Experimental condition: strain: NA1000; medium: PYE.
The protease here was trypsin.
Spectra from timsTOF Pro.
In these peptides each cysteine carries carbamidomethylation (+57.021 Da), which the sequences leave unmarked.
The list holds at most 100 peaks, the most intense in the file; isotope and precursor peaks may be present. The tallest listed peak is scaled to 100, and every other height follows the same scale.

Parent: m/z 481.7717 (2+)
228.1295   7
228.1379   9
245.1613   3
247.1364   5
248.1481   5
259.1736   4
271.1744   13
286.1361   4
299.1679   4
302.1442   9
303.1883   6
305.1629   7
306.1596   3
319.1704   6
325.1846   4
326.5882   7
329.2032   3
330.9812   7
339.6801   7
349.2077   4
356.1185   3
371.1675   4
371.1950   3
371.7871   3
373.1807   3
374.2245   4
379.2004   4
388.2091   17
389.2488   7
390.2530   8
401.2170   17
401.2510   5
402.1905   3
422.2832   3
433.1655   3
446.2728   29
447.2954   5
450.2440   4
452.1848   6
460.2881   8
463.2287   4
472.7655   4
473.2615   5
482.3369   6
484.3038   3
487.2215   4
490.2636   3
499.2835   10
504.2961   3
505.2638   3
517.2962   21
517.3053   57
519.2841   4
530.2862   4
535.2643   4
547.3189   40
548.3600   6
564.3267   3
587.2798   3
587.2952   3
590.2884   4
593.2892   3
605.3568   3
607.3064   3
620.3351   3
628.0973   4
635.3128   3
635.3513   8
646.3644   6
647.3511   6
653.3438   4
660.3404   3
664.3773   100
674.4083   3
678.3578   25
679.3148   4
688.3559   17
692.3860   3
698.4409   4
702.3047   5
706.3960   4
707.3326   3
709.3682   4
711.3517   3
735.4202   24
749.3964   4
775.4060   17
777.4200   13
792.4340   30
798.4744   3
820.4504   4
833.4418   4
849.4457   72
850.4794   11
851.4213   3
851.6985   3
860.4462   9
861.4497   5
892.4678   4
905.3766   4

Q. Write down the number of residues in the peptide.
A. Number of residues: 10.

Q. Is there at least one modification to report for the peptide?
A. No modification to report.

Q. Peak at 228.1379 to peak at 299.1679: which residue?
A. Difference 71.0300, in line with alanine (A) (residue mass 71.0371).

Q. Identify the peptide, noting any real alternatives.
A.
- LGGAFATVAR - secure, 99%

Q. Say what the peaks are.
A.
m/z 228.1379: b3
m/z 271.1744: a4
m/z 299.1679: b4
m/z 388.2091: y8-NH3^2
m/z 446.2728: y4
m/z 472.7655: p-H2O^2
m/z 473.2615: p-NH3^2
m/z 517.3053: y5
m/z 646.3644: y6-H2O
m/z 647.3511: y6-NH3
m/z 664.3773: y6
m/z 735.4202: y7
m/z 775.4060: y8-NH3
m/z 792.4340: y8
m/z 849.4457: y9

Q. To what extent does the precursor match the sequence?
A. The theoretical m/z is 481.7745, which gives an error of -5.9 ppm.

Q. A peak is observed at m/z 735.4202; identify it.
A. The peak at m/z 735.4202 is the ion y7, which here means the last 7 residues (AFATVAR), charge 1+.

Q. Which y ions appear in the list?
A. y4, y5, y6, y7, y8 and y9.